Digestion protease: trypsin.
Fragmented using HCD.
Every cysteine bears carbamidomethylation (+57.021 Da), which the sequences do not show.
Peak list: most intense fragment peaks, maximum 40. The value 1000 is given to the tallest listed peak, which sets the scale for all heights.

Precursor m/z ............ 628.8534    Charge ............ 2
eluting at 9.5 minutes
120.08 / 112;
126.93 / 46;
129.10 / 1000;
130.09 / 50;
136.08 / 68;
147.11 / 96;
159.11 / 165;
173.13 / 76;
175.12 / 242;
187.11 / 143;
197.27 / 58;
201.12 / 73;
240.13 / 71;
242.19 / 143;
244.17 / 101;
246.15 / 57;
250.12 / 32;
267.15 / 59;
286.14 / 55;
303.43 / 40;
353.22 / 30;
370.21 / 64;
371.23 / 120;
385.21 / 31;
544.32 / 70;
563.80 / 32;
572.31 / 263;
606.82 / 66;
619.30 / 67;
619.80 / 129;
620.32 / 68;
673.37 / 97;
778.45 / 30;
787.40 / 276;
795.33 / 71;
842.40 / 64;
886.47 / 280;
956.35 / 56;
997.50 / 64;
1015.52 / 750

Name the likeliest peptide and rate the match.
#1 LKEVNEQLQR, 99%

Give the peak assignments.
y(1) 175.12, b(2) 242.19, b(3)-H2O 353.22, int. QLQ 370.21, b(3) 371.23, y(4) 544.32, y(9)-NH3(2+) 563.80, y(9)(2+) 572.31, y(5) 673.37, y(6) 787.40, y(7) 886.47, y(8)-H2O 997.50, y(8) 1015.52